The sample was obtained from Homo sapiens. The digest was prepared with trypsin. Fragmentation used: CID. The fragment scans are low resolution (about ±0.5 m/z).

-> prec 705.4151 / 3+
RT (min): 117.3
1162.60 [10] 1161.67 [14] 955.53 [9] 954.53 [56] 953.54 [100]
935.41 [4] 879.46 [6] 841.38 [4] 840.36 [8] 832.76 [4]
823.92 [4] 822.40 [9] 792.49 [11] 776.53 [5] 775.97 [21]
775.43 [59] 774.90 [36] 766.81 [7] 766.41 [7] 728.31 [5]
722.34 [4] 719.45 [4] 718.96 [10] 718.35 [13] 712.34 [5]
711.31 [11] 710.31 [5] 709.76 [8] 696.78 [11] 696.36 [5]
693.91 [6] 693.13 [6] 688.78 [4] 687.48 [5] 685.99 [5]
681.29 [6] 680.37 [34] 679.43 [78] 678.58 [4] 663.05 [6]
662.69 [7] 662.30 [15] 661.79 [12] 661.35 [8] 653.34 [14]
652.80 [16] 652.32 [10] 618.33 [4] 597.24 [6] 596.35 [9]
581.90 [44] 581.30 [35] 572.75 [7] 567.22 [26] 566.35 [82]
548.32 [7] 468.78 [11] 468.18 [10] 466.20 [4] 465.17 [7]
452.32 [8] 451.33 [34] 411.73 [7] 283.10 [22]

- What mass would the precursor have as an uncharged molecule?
  Multiplying (m/z − 1.00728) by 3 gives a neutral mass of 2113.223 Da.

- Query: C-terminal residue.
  Lysine (K).

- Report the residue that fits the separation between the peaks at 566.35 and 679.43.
  The spacing of 113.08 matches leucine or isoleucine (L/I), whose residue mass is 113.08.

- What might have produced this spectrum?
  #1 (+304.21)-SFLSTLPGQSLIDK(+304.21) - secure, 99%

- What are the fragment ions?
  y1: 451.33
y1+i: 452.32
y2-H2O: 548.32
y2: 566.35
y2+i: 567.22
y8^2: 581.30
b9^2: 618.33
b3: 652.32
b10-H2O^2: 652.80
b10^2: 661.79
y3: 679.43
y3+i: 680.37
b11^2: 718.35
b12^2: 775.43
y4: 792.49
b5-H2O: 822.40
b5: 840.36
b5+i: 841.38
y5: 879.46
b6: 953.54
b6+i: 954.53
y8: 1161.67
y8+i: 1162.60

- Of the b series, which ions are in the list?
  b3, b5, b6, b9, b10, b11 and b12.

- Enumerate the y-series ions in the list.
  y1, y2, y3, y4, y5 and y8.